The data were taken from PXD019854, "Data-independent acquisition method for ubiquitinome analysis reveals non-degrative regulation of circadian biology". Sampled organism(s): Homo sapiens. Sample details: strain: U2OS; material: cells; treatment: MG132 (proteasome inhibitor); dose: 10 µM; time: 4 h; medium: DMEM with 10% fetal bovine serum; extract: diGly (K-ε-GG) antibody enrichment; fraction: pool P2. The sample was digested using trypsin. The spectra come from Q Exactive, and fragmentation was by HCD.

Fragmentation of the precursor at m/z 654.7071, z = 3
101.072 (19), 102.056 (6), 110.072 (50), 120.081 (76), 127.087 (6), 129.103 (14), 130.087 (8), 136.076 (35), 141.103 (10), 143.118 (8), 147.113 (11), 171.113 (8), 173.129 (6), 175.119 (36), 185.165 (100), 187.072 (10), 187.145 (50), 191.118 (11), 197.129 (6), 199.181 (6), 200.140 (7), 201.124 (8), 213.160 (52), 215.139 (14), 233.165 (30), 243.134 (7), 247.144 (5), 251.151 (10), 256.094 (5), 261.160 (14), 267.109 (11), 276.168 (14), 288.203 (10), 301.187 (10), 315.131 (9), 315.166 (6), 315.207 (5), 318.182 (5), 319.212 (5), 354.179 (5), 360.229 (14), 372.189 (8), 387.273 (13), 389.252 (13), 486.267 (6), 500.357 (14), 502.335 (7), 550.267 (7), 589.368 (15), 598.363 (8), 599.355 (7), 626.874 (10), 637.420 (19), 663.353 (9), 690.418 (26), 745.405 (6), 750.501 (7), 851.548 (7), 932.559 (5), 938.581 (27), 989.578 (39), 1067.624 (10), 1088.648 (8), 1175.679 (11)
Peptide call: LVFLGEQSVGK[+114.0429]TSLITR
How sure: 99%
Molecular formula: C87H148N24O27 | Precursor error: +2.5 ppm | Share of listed intensity explained: 64% | Bond coverage: 13 of 16 | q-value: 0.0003 | Order taken from the database: L1-V2, G5-Q7
Explained peaks: {"y1": 175.12, "y2": 276.17, "y3": 389.25, "y4": 502.34, "y5": 589.37, "y6": 690.42, "y7": 932.56, "y8": 989.58, "y9": 1088.65, "y10": 1175.68, "y13^2": 745.41, "b2": 213.16, "b3": 360.23, "a2": 185.17, "int. LG-28": 143.12, "int. LG": 171.11, "int. SL-28": 173.13, "int. GE": 187.07, "int. IT-28": 187.15, "int. IT-18": 197.13, "int. SL": 201.12, "int. IT": 215.14, "int. FL-28": 233.17, "int. VF": 247.14, "int. FL": 261.16, "int. GEQ": 315.13, "int. QSV": 315.17, "int. FLG": 318.18, "int. QSVG": 372.19, "int. SVGK[+114.0429]": 486.27, "imm Q": 101.07, "imm E": 102.06, "imm F": 120.08}